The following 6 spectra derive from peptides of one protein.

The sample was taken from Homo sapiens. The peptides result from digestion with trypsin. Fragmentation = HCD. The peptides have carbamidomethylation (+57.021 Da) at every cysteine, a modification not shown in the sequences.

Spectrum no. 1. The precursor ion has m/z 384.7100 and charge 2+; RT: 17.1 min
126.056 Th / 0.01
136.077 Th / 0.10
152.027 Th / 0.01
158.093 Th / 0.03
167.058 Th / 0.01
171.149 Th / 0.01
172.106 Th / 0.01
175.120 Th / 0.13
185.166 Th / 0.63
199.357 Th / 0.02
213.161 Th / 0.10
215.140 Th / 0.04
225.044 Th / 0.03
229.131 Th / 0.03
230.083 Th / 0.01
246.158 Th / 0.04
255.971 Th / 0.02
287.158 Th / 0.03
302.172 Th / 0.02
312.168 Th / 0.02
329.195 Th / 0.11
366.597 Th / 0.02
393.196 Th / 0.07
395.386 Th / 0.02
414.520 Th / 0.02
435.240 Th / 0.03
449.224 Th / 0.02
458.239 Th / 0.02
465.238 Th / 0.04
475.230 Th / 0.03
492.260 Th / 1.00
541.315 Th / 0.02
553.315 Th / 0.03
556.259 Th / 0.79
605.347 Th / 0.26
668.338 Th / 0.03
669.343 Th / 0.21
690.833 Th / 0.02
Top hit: VIYM(+15.99)AR 99%
Marked peaks: 492.260 [y4-CH4SO+], 556.259 [y4+], 185.166 [a2+], 605.347 [y5-CH4SO+], 669.343 [y5+], 175.120 [y1+], 329.195 [y3-CH4SO+], 136.077 [Y immonium], 213.161 [b2+], 393.196 [y3+], 246.158 [y2+], 158.093 [y1-NH3+], 229.131 [y2-NH3+]

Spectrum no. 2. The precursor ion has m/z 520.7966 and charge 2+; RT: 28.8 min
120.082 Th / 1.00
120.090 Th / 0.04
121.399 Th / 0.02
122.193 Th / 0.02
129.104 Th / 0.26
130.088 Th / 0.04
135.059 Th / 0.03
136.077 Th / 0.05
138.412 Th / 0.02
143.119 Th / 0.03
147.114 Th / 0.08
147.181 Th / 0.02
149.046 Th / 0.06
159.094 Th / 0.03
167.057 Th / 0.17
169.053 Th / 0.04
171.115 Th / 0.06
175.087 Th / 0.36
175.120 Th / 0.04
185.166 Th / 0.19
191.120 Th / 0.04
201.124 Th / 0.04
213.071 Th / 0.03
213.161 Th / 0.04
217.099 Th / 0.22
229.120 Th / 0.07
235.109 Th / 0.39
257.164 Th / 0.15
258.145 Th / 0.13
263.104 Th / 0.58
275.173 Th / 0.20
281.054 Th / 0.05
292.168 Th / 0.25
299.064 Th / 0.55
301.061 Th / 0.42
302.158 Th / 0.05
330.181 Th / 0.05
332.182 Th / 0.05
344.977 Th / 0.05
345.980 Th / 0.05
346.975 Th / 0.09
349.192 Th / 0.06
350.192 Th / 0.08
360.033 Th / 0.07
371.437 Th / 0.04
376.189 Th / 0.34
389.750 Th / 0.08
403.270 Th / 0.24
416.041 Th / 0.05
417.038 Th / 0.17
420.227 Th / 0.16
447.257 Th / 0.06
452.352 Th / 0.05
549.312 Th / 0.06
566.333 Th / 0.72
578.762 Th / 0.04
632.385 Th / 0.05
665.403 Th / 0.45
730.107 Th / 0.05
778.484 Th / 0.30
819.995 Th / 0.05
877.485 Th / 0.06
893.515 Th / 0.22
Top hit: FDLVYKQK 99%
Marked peaks: 120.082 [F immonium], 566.333 [y4+], 263.104 [b2+], 665.403 [y5+], 235.109 [a2+], 376.189 [b3+], 778.484 [y6+], 129.104 [y1-H2O+], 292.168 [internal-YK], 403.270 [y3+], 893.515 [y7+], 275.173 [y2+], 185.166 [internal-LV-CO], 420.227 [internal-YKQ], 257.164 [y2-H2O+], 258.145 [y2-NH3+], 389.750 [y6++], 147.114 [y1+], 229.120 [internal-DL], 549.312 [y4-NH3+], 447.257 [y7++], 136.077 [Y immonium], 213.161 [internal-LV], 130.088 [y1-NH3+], 201.124 [internal-DL-CO]

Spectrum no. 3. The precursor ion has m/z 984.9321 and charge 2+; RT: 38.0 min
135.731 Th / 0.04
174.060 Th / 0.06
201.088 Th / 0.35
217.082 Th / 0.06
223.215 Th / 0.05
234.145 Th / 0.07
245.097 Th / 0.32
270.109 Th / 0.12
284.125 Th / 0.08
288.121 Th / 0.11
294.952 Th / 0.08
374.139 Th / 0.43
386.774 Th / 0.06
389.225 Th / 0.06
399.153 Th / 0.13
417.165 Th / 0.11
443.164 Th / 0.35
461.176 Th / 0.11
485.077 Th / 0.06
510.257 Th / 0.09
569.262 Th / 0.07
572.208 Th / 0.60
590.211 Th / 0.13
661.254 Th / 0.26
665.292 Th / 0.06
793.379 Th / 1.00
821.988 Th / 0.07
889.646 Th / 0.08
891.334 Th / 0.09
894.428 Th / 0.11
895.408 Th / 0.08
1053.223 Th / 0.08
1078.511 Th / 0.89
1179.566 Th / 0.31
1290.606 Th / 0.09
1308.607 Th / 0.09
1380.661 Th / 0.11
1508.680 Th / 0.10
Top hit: (+42.01)-MAESEAETPSTPGEFESK 99%
Marked peaks: 793.379 [y7+], 1078.511 [y10+], 572.208 [b5-H2O+], 374.139 [b3+], 443.164 [b4-H2O+], 201.088 [internal-AE], 245.097 [b2+], 1179.566 [y11+], 661.254 [b6+], 590.211 [b5+], 270.109 [internal-AES-H2O], 461.176 [b4+], 288.121 [internal-AES], 894.428 [y8+], 417.165 [internal-AESE], 1508.680 [y14+], 891.334 [b8+], 1290.606 [y12-H2O+], 1308.607 [y12+], 510.257 [y4+], 284.125 [internal-PGE], 234.145 [y2+], 569.262 [internal-PSTPGE], 217.082 [internal-ES], 174.060 [b1+]

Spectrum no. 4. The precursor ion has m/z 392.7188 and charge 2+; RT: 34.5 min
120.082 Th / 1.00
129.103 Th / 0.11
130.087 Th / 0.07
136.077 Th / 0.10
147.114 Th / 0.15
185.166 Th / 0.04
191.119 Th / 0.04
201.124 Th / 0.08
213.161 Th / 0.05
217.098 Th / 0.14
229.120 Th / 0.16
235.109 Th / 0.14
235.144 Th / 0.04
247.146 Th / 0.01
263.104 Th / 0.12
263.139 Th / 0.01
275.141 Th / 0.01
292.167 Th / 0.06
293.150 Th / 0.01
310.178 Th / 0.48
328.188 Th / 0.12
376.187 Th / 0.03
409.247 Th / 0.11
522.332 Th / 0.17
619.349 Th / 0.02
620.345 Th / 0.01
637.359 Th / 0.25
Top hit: FDLVYK 99%
Marked peaks: 120.082 [F immonium], 310.178 [y2+], 637.359 [y5+], 522.332 [y4+], 229.120 [internal-DL], 147.114 [y1+], 235.109 [a2+], 328.188 [internal-DLV], 263.104 [b2+], 409.247 [y3+], 129.103 [y1-H2O+], 136.077 [Y immonium], 201.124 [internal-DL-CO], 130.087 [y1-NH3+], 292.167 [y2-H2O+], 213.161 [internal-LV], 185.166 [internal-LV-CO], 235.144 [internal-VY-CO], 376.187 [b3+], 619.349 [y5-H2O+], 293.150 [y2-NH3+], 263.139 [internal-VY]

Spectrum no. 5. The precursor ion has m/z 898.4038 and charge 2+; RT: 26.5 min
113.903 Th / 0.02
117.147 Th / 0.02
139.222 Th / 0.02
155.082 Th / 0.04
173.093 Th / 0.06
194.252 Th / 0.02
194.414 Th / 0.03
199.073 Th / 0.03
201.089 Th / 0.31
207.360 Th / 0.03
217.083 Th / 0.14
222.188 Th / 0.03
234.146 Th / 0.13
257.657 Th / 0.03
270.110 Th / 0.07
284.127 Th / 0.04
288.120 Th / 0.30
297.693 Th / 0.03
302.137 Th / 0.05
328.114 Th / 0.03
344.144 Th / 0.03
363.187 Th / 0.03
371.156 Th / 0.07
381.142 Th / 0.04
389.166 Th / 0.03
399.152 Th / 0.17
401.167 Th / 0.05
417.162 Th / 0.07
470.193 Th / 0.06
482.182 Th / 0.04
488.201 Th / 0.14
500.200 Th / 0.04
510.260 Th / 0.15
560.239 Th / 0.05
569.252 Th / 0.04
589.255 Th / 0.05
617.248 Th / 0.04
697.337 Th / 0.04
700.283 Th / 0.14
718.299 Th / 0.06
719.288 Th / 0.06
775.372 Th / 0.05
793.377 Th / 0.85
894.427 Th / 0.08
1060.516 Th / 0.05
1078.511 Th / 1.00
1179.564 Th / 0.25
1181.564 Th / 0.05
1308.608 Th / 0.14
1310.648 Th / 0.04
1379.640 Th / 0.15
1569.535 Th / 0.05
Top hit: AESEAETPSTPGEFESK 99%
Marked peaks: 1078.511 [y10+], 793.377 [y7+], 201.089 [b2+], 288.120 [b3+], 1179.564 [y11+], 399.152 [b4-H2O+], 510.260 [y4+], 1379.640 [y13+], 700.283 [b7-H2O+], 1308.608 [y12+], 217.083 [internal-ES], 488.201 [b5+], 234.146 [y2+], 894.427 [y8+], 270.110 [b3-H2O+], 417.162 [b4+], 470.193 [b5-H2O+], 173.093 [a2+], 718.299 [b7+], 560.239 [internal-PGEFE], 302.137 [internal-AET], 1060.516 [y10-H2O+], 775.372 [y7-H2O+], 284.127 [internal-PGE], 617.248 [b6+], 155.082 [internal-PG], 363.187 [y3+], 389.166 [a4+], 199.073 [internal-ES-H2O]

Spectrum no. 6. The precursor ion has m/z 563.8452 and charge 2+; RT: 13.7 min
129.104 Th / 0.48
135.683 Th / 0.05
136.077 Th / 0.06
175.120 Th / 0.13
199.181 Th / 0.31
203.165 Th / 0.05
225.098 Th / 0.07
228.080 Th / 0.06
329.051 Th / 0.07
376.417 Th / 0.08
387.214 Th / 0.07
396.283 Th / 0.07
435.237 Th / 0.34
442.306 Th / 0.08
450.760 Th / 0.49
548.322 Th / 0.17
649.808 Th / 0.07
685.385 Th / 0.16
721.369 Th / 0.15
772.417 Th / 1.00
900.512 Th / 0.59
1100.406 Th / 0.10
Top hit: LIKSHLPYR 99%
Marked peaks: 772.417 [y6+], 900.512 [y7+], 450.760 [y7++], 435.237 [y3+], 199.181 [a2+], 548.322 [y4+], 685.385 [y5+], 175.120 [y1+], 442.306 [b4+], 225.098 [internal-SH], 136.077 [Y immonium]

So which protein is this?
Sulfotransferase 4A1 (SULT4A1, Q9BR01).

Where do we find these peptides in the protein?
MAESEAETPSTPGEFESK (1-18), AESEAETPSTPGEFESK (2-18), LIKSHLPYR (107-115), VIYMAR (128-133), FDLVYK (265-270), FDLVYKQK (265-272).

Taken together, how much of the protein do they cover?
41/284 residues (14%).